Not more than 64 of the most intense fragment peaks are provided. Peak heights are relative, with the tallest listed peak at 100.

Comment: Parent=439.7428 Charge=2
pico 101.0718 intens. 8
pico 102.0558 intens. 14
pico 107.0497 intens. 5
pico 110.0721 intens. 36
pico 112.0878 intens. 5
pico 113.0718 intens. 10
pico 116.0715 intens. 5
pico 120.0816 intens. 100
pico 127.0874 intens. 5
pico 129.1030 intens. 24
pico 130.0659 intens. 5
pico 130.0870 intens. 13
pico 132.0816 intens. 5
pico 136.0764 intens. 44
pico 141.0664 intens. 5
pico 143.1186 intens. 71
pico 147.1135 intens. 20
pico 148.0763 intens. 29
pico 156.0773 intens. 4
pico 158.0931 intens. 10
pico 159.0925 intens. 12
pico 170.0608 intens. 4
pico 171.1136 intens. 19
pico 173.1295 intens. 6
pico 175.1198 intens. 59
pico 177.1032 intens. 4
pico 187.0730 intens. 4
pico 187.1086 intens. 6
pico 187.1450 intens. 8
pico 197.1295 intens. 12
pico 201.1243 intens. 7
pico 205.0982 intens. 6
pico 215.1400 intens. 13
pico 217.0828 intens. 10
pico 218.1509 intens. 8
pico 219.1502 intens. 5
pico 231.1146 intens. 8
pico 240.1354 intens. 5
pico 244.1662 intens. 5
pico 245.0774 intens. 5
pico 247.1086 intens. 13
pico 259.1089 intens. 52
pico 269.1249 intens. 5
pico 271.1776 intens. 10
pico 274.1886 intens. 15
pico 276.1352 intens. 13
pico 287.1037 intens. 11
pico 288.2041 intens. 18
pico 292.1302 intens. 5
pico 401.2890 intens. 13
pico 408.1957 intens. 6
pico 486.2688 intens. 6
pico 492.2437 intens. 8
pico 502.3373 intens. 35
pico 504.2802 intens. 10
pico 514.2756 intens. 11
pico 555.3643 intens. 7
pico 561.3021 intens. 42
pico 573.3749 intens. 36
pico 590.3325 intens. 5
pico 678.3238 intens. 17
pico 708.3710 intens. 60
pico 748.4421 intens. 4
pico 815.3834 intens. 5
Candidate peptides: {"AVFGSLER": "strong"}
Formula: C39H63N11O12; Error: +6.0 ppm; Share of listed intensity explained: 39%; Backbone bonds with an ion: 4 of 7; Organism: Candida albicans; Measured neutral mass: 877.471 Da; Residues the ladder does not order: A1-V2, S5-E7
Fragment assignments: 175.12: y1 | 504.28: y4 | 561.30: y5 | 708.37: y6 | 171.11: b2 | 158.09: y1-NH3 | 486.27: y4-H2O | 143.12: a2 | 292.13: internal-FGS | 102.06: imm. E | 112.09: imm. R-NH3 | 120.08: imm. F

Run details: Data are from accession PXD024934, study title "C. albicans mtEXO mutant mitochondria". The sample originates from Candida albicans. Sample conditions: material: isolated mitochondria; extract: FASP trypsin digest. The digesting enzyme was trypsin. The instrument in this experiment was LTQ Orbitrap Elite; ions were fragmented by HCD.